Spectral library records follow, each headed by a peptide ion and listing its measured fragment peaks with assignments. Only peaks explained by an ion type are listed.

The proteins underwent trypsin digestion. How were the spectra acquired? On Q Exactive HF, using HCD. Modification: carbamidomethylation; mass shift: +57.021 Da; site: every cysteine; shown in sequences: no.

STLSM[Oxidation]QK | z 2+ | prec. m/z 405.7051
mz[723.371]=5 [y6]
mz[659.372]=7 [y6-CH4SO]
mz[622.322]=84 [y5]
mz[604.311]=6 [y5-H2O]
mz[558.324]=65 [y5-CH4SO]
mz[509.238]=100 [y4]
mz[492.212]=4 [y4-NH3]
mz[445.240]=46 [y4-CH4SO]
mz[422.206]=18 [y3]
mz[396.699]=6 [prec-H2O 2+]
mz[363.133]=5 [SM[Oxidation]Q internal]
mz[358.208]=10 [y3-CH4SO]
mz[353.183]=4 [y6-H2O 2+]
mz[348.159]=4 [LSM[Oxidation] internal]
mz[311.665]=7 [y5 2+]
mz[284.160]=7 [b3-H2O]
mz[276.100]=5 [M[Oxidation]Q internal]
mz[275.171]=18 [y2]
mz[258.145]=21 [y2-NH3]
mz[257.161]=9 [y2-H2O]
mz[235.075]=5 [SM[Oxidation] internal]
mz[215.139]=5 [TL internal]
mz[201.123]=5 [LS internal]
mz[197.128]=12 [TL-H2O internal]
mz[189.087]=45 [b2]
mz[187.144]=28 [TL-CO internal]
mz[171.076]=18 [b2-H2O]
mz[161.092]=60 [a2]
mz[147.113]=9 [y1]
mz[130.086]=9 [y1-NH3]
mz[129.102]=16 [y1-H2O]
Estimated confidence: confident

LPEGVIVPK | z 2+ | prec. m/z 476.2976
mz[838.504]=19 [y8]
mz[787.475]=8 [b8-H2O]
mz[741.450]=32 [y7]
mz[612.408]=27 [y6]
mz[609.360]=6 [b6]
mz[595.345]=29 [PEGVIV internal]
mz[496.276]=39 [b5]
mz[468.283]=10 [a5]
mz[456.318]=6 [y4]
mz[419.755]=100 [y8 2+]
mz[399.223]=12 [EGVI internal]
mz[383.192]=25 [PEGV internal]
mz[369.250]=6 [GVIV internal]
mz[343.234]=12 [y3]
mz[340.186]=4 [b3]
mz[286.140]=8 [EGV internal]
mz[284.124]=10 [PEG internal]
mz[270.181]=11 [GVI internal]
mz[244.166]=99 [y2]
mz[227.103]=24 [PE internal]
mz[226.155]=18 [y2-H2O]
mz[211.144]=9 [b2]
mz[199.108]=18 [PE-CO internal]
mz[183.149]=16 [a2]
mz[147.113]=15 [y1]
mz[130.086]=5 [y1-NH3]
mz[129.102]=19 [y1-H2O]
Estimated confidence: confident

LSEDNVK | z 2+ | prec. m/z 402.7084
mz[691.327]=57 [y6]
mz[604.294]=27 [y5]
mz[475.252]=25 [y4]
mz[446.152]=31 [SEDN internal]
mz[360.224]=30 [y3]
mz[359.120]=24 [EDN internal]
mz[341.110]=16 [EDN-H2O internal]
mz[332.109]=13 [SED internal]
mz[246.182]=22 [y2]
mz[201.123]=27 [b2]
mz[173.129]=80 [a2]
mz[147.113]=81 [y1]
mz[130.086]=43 [y1-NH3]
mz[129.102]=100 [y1-H2O]
Estimated confidence: confident